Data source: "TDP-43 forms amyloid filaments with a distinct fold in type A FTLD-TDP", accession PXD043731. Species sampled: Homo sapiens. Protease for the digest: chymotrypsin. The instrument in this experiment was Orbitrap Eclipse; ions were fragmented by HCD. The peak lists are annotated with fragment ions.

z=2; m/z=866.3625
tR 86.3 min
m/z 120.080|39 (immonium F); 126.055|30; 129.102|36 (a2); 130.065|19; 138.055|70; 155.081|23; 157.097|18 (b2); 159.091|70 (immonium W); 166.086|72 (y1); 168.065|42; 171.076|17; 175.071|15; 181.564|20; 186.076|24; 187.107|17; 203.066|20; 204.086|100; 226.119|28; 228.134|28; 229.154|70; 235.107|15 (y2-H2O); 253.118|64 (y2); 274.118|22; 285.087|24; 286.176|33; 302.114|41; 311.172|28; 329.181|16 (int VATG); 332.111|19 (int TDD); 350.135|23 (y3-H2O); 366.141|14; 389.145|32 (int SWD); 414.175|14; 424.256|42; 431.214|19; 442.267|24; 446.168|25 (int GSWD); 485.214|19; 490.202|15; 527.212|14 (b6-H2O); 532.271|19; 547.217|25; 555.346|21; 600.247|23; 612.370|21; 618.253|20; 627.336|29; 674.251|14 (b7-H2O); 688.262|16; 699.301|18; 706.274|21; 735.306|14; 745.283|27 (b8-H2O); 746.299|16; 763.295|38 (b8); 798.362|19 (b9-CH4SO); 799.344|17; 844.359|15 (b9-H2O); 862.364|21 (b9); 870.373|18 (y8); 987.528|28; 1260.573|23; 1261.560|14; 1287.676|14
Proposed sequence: GVTDDGM[+15.9949]AVATGSWDSF
ID confidence: 0.90
Alternative assignments: nothing close
PTMs: oxidation on M7; Share of listed intensity explained: 34%; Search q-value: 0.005; Precursor neutral mass: 1730.710 Da; Order not shown by the fragments: G1-V2, T3-A8, A10-D15